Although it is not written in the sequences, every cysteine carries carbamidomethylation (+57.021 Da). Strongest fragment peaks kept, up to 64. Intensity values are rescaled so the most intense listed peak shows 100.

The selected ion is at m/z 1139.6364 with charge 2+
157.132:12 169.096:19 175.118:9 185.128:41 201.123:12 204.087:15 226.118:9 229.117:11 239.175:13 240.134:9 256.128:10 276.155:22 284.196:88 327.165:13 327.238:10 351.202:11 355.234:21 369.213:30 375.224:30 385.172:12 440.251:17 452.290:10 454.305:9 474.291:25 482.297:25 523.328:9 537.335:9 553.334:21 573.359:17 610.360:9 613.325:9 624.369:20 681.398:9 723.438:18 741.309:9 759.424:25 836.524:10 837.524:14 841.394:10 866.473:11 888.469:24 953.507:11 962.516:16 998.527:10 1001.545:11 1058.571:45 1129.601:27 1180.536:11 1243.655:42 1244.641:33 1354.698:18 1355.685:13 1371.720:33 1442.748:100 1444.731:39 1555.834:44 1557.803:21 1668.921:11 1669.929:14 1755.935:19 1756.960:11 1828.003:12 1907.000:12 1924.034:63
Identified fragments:
276.155: y2 +EK
375.224: y3 +V
474.291: y4 +V
573.359: y5 +V
759.424: y7 +GE
888.469: y8 +E
1001.545: y9 +I
1058.571: y10 +G
1129.601: y11 +A
1243.655: y12 +N
1371.720: y13 +Q
1442.748: y14 +A
1555.834: y15 +I
1668.921: y16 +L
1755.935: y17 +S
1924.034: y19 +PA
962.516: y19++
185.128: b2 +AL
284.196: b3 +V
355.234: b4 +A
452.290: b5 +P
523.328: b6 +A
610.360: b7 +S
723.438: b8 +L
836.524: b9 +I
613.325: y12-H2O++
1354.698: y13-NH3
1907.000: y19-NH3
953.507: y19-H2O++
157.132: a2
327.238: a4
169.096: AP internal
201.123: SL internal
229.117: EV internal
240.134: APA internal
256.128: PAS internal
327.165: APAS internal
369.213: PASL internal
482.297: PASLI internal
553.334: PASLIA internal
1669.929: y16 iso1
ID: ALVAPASLIAQNAGIEGEVVVEK, probability 99%
Modified residues: none
Monoisotopic mass: 2277.2580 Da
Intensity explained: 75%
Neutral mass: 2277.258 Da

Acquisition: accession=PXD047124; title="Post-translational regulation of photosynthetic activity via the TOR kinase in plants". The sample under study is from Nicotiana benthamiana. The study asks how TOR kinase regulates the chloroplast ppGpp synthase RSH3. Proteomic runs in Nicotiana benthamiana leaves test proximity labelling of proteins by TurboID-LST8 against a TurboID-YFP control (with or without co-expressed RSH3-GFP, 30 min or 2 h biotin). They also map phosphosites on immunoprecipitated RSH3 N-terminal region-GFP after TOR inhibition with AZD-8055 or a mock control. The sample: material: leaf; treatment: biotin labelling; time: 2 h; extract: streptavidin enrichment of biotinylated proteins. Protease for the digest: trypsin. Peptides were fragmented with HCD and the spectra were recorded on Q Exactive.